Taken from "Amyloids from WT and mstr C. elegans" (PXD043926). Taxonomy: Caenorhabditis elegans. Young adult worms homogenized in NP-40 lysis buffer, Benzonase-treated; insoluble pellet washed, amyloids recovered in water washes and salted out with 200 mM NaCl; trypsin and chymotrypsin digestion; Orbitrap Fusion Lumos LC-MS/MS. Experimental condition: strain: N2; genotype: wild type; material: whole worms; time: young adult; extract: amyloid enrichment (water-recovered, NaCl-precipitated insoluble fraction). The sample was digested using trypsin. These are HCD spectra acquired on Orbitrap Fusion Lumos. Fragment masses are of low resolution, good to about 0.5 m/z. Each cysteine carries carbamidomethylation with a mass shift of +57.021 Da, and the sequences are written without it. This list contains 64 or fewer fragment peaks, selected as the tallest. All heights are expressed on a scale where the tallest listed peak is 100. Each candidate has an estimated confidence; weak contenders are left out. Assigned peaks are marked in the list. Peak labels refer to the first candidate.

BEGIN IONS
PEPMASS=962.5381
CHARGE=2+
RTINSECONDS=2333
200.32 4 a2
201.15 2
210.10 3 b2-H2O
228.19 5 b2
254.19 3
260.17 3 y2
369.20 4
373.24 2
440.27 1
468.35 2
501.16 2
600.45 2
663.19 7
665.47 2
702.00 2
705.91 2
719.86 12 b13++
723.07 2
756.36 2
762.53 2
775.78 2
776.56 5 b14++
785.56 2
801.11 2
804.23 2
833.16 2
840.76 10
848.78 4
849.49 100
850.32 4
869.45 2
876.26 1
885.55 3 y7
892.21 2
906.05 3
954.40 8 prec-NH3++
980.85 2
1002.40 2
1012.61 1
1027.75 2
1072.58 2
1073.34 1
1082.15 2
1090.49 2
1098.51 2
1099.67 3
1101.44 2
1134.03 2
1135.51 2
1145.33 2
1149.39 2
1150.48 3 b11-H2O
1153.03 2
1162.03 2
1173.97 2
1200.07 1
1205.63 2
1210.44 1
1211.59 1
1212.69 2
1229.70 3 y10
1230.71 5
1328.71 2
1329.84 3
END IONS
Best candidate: NIPGVDVMNVERLNLLK (99%)
Modifications: none | Chemical formula: C84H146N24O25S | Share of listed intensity explained: 18%